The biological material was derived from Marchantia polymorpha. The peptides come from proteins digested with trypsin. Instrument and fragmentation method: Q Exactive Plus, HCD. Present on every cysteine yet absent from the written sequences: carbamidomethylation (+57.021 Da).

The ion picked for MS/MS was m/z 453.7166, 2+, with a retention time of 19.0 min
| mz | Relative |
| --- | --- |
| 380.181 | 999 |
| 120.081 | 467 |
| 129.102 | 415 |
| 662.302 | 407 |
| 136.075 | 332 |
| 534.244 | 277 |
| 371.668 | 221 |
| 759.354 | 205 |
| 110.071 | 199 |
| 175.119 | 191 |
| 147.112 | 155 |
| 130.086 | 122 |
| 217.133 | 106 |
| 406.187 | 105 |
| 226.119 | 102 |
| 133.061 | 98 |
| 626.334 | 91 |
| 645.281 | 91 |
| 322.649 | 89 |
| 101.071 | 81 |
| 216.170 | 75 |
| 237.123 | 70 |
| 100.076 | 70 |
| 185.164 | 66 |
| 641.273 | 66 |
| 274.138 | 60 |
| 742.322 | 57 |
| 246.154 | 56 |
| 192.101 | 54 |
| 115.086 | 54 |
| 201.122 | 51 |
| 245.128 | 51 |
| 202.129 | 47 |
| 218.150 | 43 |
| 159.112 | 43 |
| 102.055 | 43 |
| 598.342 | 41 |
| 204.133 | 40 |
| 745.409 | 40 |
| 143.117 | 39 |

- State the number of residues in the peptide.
  Length: 7 residues.

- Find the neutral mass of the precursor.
  Applying (m/z − 1.00728) × 2 yields 905.419 Da.

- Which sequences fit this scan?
  FPQQCAR
Probability: 0.99
Next best: none found

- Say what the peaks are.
  y1 (175.119), y2 (246.154), y3 (406.187), y4 (534.244), y5 (662.302), y6 (759.354), y6²⁺ (380.181), b2 (245.128), y5-NH3 (645.281), y6-NH3 (742.322), y6-NH3²⁺ (371.668), a2 (217.133), int. PQ (226.119), imm(Q) (101.071), imm(F) (120.081)

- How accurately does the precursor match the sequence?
  Using the theoretical m/z of 453.7162, one obtains an error of +1.0 ppm.

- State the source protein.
  Asparagine synthetase [glutamine-hydrolyzing] (AXG93_1154s1970, A0A176WT12), residues 563 to 569; the same sequence is also encoded elsewhere (other genes: 1).

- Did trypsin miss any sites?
  There are none.

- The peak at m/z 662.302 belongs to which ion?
  The annotation at m/z 662.302 is y5, which stands for the last 5 residues (QQCAR), charge 1+.